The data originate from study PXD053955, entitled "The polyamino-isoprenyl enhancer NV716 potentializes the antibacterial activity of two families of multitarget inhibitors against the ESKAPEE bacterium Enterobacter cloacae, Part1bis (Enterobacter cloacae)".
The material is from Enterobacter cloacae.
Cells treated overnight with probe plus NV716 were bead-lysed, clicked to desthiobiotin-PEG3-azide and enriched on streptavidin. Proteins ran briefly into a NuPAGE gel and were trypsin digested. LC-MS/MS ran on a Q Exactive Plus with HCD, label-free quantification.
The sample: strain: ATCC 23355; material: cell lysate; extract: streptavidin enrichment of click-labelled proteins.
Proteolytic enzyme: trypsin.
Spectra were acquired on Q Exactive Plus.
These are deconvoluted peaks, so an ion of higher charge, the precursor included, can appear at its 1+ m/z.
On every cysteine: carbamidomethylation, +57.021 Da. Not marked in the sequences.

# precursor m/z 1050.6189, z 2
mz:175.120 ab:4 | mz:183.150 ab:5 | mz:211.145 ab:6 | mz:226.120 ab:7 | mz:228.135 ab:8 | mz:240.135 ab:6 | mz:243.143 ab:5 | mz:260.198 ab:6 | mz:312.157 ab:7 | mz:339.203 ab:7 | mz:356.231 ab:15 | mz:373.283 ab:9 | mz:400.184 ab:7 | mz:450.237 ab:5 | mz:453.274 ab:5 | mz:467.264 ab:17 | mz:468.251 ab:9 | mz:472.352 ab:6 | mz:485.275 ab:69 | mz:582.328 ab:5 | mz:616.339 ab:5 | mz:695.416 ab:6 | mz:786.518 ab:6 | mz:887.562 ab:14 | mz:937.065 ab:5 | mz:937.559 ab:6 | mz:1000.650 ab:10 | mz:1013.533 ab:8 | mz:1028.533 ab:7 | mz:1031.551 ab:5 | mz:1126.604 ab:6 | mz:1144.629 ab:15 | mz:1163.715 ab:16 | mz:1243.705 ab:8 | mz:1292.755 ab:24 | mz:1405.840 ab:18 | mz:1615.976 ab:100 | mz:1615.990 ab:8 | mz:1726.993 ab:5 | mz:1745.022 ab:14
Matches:
* LNKEPIIEYLTSNIVLLK: 99%
Chemical formula: C98H166N22O28; Calculated monoisotopic mass: 2099.2242 Da; Intensity explained: 80%; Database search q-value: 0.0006; Precursor neutral mass: 2099.223 Da; Stretches of unproven order: L1-N2, S12-I14, L17-K18
Peak annotations:
- 1615.976: y14
- 485.275: b4
- 1292.755: y11
- 1405.840: y12
- 467.264: b4-H2O
- 1163.715: y10
- 356.231: b3
- 1745.022: y15
- 887.562: y8
- 1000.650: y9
- 468.251: b4-NH3
- 373.283: y3
- 228.135: b2
- 339.203: b3-NH3
- 937.559: y16²⁺ 13C
- 786.518: y7
- 472.352: y4
- 695.416: b6
- 260.198: y2
- 211.145: PI internal
- 937.065: y16²⁺
- 453.274: EPII internal
- 616.339: PIIEY internal
- 1726.993: y15-H2O
- 582.328: b5
- 183.150: PI-CO internal